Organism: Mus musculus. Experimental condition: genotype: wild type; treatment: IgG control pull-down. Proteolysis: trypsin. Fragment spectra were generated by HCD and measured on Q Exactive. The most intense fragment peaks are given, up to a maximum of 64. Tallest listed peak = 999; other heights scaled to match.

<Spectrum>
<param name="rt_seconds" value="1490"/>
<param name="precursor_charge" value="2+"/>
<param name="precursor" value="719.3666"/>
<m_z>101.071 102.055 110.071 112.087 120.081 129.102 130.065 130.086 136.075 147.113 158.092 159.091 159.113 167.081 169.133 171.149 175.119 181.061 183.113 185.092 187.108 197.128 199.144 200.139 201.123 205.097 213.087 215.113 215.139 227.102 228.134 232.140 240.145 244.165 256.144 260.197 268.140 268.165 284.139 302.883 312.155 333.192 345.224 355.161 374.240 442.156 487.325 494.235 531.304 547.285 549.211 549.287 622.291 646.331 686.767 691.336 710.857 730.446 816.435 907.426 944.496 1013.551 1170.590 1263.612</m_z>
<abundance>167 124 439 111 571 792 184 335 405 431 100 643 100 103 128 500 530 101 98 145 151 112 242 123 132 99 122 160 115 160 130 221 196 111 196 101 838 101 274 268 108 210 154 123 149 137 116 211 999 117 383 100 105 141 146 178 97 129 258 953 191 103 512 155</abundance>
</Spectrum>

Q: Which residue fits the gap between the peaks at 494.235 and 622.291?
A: A gap of 128.056 fits glutamine (Q), residue mass 128.059.

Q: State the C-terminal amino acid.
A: Arginine, R.

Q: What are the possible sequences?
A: [-17.0265]-QRPEQGLDWIGR 0.99

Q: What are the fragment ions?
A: [(175.119, "y1"), (232.140, "y2"), (345.224, "y3"), (531.304, "y4"), (646.331, "y5"), (816.435, "y7"), (944.496, "y8"), (1170.590, "y10"), (268.140, "b2"), (494.235, "b4"), (622.291, "b5"), (907.426, "b8"), (1263.612, "b11"), (158.092, "y1-NH3"), (215.113, "y2-NH3"), (240.145, "a2"), (710.857, "precursor-NH3++"), (227.102, "internal PE"), (355.161, "internal PEQ"), (101.071, "immonium Q"), (102.055, "immonium E"), (112.087, "immonium R-NH3"), (159.091, "immonium W")]

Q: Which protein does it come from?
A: Fd (A2NXE9), residues 39 to 50.